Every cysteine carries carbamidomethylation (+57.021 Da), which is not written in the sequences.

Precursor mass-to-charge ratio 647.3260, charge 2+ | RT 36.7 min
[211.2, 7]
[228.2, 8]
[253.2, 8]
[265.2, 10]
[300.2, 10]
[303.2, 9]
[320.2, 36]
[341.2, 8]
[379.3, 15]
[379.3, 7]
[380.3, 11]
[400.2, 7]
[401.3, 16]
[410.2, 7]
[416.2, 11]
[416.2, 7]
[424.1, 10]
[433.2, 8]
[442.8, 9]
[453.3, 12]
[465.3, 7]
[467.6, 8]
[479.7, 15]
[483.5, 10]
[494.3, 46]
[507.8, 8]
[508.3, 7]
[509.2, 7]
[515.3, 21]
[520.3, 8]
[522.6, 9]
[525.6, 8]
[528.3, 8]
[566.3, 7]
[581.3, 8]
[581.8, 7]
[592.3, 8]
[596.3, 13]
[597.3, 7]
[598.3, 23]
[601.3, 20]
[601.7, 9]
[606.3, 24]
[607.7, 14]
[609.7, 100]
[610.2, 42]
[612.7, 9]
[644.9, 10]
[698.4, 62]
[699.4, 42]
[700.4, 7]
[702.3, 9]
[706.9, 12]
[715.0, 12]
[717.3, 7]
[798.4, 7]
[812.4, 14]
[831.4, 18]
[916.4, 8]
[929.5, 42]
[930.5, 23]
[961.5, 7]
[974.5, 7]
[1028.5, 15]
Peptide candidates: {"AALPENPPAIDW": "90%"}
Elemental formula: C60H88N14O18 | Monoisotopic mass: 1292.6401 Da | Error: -2.1 ppm | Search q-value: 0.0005
Ion assignments:
  698.4 y6
  320.2 y2
  601.3 y5
  812.4 y7
  596.3 b6
  433.2 y3
  228.2 a3
  465.3 b5-NH3
  974.5 b10
  416.2 y3-NH3

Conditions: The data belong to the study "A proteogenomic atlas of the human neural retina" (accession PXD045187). Biological source: Homo sapiens. Sample conditions: material: neural retina; clinical group: healthy (no visual impairment). Cleavage enzyme: chymotrypsin. Spectra from timsTOF Pro 2. The fragment scans are low resolution (about ±0.5 m/z).